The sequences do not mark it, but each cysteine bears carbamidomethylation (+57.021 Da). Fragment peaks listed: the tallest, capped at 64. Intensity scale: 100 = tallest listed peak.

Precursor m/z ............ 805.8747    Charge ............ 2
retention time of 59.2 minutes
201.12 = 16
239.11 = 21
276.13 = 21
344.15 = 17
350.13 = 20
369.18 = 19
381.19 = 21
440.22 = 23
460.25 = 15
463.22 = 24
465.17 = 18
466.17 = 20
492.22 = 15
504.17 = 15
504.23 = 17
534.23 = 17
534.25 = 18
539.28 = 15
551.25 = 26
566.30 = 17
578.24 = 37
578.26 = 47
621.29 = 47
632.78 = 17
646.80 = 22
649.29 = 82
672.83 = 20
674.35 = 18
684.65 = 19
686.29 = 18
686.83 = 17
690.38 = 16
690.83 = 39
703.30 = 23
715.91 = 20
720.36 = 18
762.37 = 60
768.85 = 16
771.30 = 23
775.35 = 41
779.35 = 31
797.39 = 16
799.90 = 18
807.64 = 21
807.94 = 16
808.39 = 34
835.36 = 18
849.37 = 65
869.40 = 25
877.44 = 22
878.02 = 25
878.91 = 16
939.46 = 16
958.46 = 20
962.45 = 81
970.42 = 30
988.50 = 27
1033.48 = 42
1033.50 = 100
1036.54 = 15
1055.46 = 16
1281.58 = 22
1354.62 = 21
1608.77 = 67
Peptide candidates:
#1 ADIDYALAEAHTTYG (0.60)
Observed mass: 1609.735 Da
Peak identities: 344.15 internal DID | 350.13 internal DYA | 463.22 internal IDYA | 578.24 b(5) | 578.26 y(5) | 621.29 a(6) | 649.29 b(6) | 686.83 b(13)^2+ | 762.37 b(7) | 849.37 y(8) | 962.45 b(9) | 1033.48 b(10) | 1033.50 y(10) | 1354.62 b(13)-H2O

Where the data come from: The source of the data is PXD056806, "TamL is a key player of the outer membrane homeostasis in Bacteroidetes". The material is from Flavobacterium johnsoniae. The proteins had been digested by trypsin. Recorded on timsTOF Pro.